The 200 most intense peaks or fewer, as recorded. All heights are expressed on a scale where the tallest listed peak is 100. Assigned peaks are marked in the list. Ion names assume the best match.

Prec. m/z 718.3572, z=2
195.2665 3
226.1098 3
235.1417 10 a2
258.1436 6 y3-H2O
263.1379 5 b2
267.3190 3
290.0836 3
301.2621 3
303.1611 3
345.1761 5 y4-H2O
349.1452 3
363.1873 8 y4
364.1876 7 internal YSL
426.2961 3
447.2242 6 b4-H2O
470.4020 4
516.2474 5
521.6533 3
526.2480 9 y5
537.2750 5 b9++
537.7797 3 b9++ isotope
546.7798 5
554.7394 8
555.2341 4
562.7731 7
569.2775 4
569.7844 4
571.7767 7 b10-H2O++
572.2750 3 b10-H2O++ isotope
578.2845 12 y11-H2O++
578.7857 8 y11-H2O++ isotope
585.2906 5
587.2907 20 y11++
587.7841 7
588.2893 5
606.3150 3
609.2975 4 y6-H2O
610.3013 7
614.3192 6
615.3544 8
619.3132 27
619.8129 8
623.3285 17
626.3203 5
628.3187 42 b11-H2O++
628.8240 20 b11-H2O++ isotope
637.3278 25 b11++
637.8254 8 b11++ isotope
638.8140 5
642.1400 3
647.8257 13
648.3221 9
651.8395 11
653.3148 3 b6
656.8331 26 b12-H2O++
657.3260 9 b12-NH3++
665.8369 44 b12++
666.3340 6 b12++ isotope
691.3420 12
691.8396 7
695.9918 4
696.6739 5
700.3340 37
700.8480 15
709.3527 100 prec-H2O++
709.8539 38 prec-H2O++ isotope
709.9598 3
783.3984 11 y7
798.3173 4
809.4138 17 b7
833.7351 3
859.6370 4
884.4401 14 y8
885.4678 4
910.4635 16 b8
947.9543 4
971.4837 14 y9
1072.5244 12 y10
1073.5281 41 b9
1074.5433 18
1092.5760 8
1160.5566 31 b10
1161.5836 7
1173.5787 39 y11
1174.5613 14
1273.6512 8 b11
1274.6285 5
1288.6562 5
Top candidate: YVTTSTRTYSLGS
Match probability: 0.99
Mods: none; Formula: C62H98N16O23; Theoretical neutral mass: 1434.6991 Da; Mass error: +0.5 ppm; Backbone bonds with an ion: 11 of 12; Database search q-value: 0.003; Measured neutral mass: 1434.700 Da; Order not fixed by the main ion series: Y1-V2

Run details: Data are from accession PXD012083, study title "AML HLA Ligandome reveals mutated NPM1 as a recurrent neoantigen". Sample organism: Homo sapiens. The sample: material: peripheral blood mononuclear cells; clinical group: acute myeloid leukemia; extract: HLA-bound peptides (immunoprecipitation). There was no protease digestion in this experiment. Fragmentation used: CID.